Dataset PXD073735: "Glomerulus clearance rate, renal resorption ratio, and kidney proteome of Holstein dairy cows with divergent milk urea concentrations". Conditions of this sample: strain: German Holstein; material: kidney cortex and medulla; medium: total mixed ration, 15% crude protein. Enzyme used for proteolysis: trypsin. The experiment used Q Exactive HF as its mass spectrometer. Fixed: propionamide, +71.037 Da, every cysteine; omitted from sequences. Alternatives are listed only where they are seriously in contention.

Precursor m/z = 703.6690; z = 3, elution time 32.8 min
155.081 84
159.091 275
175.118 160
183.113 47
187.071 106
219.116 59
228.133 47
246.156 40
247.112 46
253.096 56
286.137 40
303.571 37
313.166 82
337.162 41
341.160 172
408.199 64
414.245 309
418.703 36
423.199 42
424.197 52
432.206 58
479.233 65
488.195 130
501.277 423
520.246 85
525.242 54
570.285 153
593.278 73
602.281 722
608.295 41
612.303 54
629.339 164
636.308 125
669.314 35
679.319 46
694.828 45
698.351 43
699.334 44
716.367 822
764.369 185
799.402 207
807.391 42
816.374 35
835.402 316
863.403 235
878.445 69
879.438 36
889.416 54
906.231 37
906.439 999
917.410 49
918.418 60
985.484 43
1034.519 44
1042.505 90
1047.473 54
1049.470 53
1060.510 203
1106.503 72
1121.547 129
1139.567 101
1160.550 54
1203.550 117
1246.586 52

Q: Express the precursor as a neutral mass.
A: With 1.00728 as the proton mass, (m/z − 1.00728) × 3 = 2107.985 Da.

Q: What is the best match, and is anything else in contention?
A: GAVEAAHQAAPGWM[+15.9949]SQSPAAR
Est. probability: 99%

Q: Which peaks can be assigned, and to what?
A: 175.118 y1 +R | 246.156 y2 +A | 414.245 y4 +PA | 501.277 y5 +S | 629.339 y6 +Q | 716.367 y7 +S | 863.403 y8 +M[+15.9949] | 432.206 y8++ | 1049.470 y9 +W | 525.242 y9++ | 1106.503 y10 +G | 1203.550 y11 +P | 602.281 y11++ | 228.133 b3 +GAV | 636.308 b7 | 764.369 b8 +Q | 835.402 b9 +A | 906.439 b10 +A | 1060.510 b12 +PG | 1246.586 b13 +W | 612.303 y6-NH3 | 698.351 y7-H2O | 699.334 y7-NH3 | 799.402 y8-CH4SO | 423.199 y8-H2O++ | 570.285 y11-CH4SO++ | 593.278 y11-H2O++ | 889.416 b10-NH3 | 985.484 b11-H2O | 1042.505 b12-H2O | 878.445 a10 | 155.081 int PG | 337.162 int AHQ | 341.160 int PGW | 408.199 int AAHQ | 488.195 int PGWM[+15.9949] | 159.091 imm. W

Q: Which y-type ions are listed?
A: y1, y2, y4, y5, y6, y7, y8, y9, y10 and y11.

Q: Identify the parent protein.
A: Aldehyde dehydrogenase family 16 member A1 (ALDH16A1, A6QR56), residues 566 to 586.

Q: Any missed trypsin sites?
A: No missed sites.